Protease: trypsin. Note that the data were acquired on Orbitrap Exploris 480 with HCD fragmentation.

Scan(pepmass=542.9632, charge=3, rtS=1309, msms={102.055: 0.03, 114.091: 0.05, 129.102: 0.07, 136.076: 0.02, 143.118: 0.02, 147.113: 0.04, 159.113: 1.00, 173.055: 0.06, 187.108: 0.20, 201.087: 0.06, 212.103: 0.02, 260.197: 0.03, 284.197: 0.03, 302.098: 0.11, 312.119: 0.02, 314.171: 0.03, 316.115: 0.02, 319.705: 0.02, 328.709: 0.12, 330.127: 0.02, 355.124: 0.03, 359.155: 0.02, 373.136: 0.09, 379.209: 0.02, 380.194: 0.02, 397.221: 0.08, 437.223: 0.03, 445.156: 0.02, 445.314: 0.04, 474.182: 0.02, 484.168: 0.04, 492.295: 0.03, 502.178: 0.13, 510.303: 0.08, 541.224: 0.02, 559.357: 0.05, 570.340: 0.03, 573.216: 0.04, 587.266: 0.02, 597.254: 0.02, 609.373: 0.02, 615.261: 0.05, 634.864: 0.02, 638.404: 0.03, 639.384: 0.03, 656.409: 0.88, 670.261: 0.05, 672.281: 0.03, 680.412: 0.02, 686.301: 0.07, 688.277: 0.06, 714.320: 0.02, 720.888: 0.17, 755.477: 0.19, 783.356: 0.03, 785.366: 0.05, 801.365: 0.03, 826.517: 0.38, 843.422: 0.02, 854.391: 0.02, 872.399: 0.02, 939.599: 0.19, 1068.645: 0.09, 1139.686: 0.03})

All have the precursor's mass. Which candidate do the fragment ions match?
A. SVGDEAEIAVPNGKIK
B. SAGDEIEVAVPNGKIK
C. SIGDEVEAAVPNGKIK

Answer: A (SVGDEAEIAVPNGKIK). A count of matched b and y ions gives 19 for A, 10 for B and 10 for C.

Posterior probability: 99%
Peaks accounted for:
m/z 159.113: a2+
m/z 656.409: y6+
m/z 826.517: y8+
m/z 187.108: b2+
m/z 755.477: y7+
m/z 939.599: y9+
m/z 720.888: y14++
m/z 328.709: y6++
m/z 302.098: int GDE
m/z 1068.645: y10+
m/z 373.136: int GDEA
m/z 397.221: int PNGK
m/z 510.303: int PNGKI
m/z 129.102: y1-H2O+
m/z 201.087: int EA
m/z 173.055: int GD
m/z 688.277: b7+
m/z 670.261: b7-H2O+
m/z 559.357: y5+
m/z 445.314: y4+
m/z 147.113: y1+
m/z 1139.686: y11+
m/z 639.384: y6-NH3+
m/z 801.365: b8+
m/z 102.055: immonium E
m/z 260.197: y2+
m/z 570.340: y11++
m/z 783.356: b8-H2O+
m/z 284.197: int IAV
m/z 314.171: int AEI
m/z 872.399: b9+
m/z 330.127: int EAE
m/z 634.864: y12++
m/z 854.391: b9-H2O+
m/z 312.119: int EAE-H2O
m/z 212.103: int PN
m/z 541.224: b6-H2O+
m/z 316.115: int DEA
m/z 445.156: int DEAE
m/z 359.155: b4+